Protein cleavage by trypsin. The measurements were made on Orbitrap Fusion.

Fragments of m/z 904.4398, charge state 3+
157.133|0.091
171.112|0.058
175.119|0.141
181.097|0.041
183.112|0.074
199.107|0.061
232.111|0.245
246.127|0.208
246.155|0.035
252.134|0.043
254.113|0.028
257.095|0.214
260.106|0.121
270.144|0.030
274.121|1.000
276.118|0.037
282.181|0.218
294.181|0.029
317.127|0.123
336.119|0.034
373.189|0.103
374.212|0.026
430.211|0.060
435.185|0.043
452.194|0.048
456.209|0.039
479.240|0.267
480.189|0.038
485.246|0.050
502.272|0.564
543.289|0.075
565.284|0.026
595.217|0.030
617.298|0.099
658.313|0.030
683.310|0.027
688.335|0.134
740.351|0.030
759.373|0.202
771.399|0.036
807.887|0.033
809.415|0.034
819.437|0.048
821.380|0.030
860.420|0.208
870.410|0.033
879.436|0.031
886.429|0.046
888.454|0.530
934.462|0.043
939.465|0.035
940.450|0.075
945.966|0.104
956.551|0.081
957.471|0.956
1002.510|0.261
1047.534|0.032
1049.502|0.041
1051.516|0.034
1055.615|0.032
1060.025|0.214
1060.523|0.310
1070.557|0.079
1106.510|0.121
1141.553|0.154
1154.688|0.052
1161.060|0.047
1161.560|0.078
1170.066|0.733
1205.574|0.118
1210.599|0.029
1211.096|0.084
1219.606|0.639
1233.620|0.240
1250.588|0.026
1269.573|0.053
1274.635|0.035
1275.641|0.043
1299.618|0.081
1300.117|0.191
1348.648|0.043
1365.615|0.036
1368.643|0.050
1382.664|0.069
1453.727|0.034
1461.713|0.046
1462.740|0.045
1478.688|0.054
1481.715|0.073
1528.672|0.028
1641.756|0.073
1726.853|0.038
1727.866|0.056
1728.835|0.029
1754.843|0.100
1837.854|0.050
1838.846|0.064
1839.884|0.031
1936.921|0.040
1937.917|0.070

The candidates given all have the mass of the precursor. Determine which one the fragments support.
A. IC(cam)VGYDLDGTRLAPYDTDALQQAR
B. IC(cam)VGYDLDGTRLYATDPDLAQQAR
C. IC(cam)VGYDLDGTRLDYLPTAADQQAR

Option C.

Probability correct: 0.99
Annotation: y1 at 175.119, y2 at 246.155, y3 at 374.212, y4 at 502.272, y5 at 617.298, y6 at 688.335, y7 at 759.373, y8 at 860.420, y9 at 957.471, y9²⁺ at 479.240, y10 at 1070.557, y11 at 1233.620, y12 at 1348.648, y14²⁺ at 809.415, y16²⁺ at 888.454, y17²⁺ at 945.966, y18²⁺ at 1002.510, y19²⁺ at 1060.025, y20²⁺ at 1141.553, y21²⁺ at 1170.066, y22²⁺ at 1219.606, y23²⁺ at 1299.618, b2 at 274.121, b3 at 373.189, b4 at 430.211, b7 at 821.380, b11 at 1250.588, b13 at 1478.688, b14 at 1641.756, b15 at 1754.843, y4-NH3 at 485.246, y9-H2O at 939.465, y9-NH3 at 940.450, y19-NH3²⁺ at 1051.516, y21-NH3²⁺ at 1161.560, y22-H2O²⁺ at 1210.599, y22-NH3²⁺ at 1211.096, a2 at 246.127, a15 at 1726.853, int. PT-CO at 171.112, int. PT-H2O at 181.097, int. PT at 199.107, int. C(cam)V-CO at 232.111, int. PTA-H2O at 252.134, int. C(cam)V at 260.106, int. PTA at 270.144, int. C(cam)VG at 317.127, int. GYD at 336.119, int. VGYD at 435.185, int. PTAAD at 456.209, int. C(cam)VGY at 480.189, y19²⁺ isotope at 1060.523, y23²⁺ isotope at 1300.117, a15 isotope at 1727.866